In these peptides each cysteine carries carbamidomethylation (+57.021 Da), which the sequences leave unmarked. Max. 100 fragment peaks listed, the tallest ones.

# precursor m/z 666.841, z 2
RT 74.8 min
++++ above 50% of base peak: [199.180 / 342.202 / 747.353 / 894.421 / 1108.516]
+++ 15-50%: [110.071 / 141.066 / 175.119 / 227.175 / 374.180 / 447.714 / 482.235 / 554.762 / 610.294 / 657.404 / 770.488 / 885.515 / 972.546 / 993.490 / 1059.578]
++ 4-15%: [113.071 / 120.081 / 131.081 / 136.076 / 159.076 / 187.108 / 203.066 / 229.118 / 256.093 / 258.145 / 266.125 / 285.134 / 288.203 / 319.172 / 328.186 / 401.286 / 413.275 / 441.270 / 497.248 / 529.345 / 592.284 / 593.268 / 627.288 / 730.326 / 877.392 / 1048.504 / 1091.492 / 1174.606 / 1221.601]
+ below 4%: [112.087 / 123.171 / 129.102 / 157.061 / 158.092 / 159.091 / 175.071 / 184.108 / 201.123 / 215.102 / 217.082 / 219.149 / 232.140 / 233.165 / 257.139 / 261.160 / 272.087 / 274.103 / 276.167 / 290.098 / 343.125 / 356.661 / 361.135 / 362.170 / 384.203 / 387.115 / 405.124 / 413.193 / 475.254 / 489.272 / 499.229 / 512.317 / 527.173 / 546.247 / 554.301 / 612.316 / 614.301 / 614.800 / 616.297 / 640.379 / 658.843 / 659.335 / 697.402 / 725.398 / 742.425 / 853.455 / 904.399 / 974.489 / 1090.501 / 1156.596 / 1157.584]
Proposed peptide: GTDSSDLQQILR [very high]
Modifications: none | Theoretical neutral mass: 1331.6681 Da | Share of listed intensity explained: 24% | Bonds covered: 10 of 11 | Protein's organism: Bos taurus | Specificity: one end was not made by the enzyme | Stretches of unproven order: G1-T2
Annotated peaks:
| m/z | ion |
|---|---|
| 972.546 | y8 |
| 657.404 | y5 |
| 770.488 | y6 |
| 885.515 | y7 |
| 175.119 | y1 |
| 1059.578 | y9 |
| 141.066 | b2-H2O |
| 1174.606 | y10 |
| 529.345 | y4 |
| 131.081 | a2 |
| 256.093 | b3-H2O |
| 159.076 | b2 |
| 288.203 | y2 |
| 401.286 | y3 |
| 274.103 | b3 |
| 158.092 | y1-NH3 |
| 272.087 | int DSS-H2O |
| 361.135 | b4 |
| 640.379 | y5-NH3 |
| 343.125 | b4-H2O |
| 1156.596 | y10-H2O |
| 290.098 | int DSS |
| 405.124 | int DSSD |
| 1157.584 | y10-NH3 |
| 112.087 | Imm-R-NH3 |
| 512.317 | y4-NH3 |

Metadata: The sample was prepared from Bos taurus. Sample details: material: rod outer segment membranes. The proteins were cleaved with trypsin. Setup: Orbitrap Exploris 480, HCD.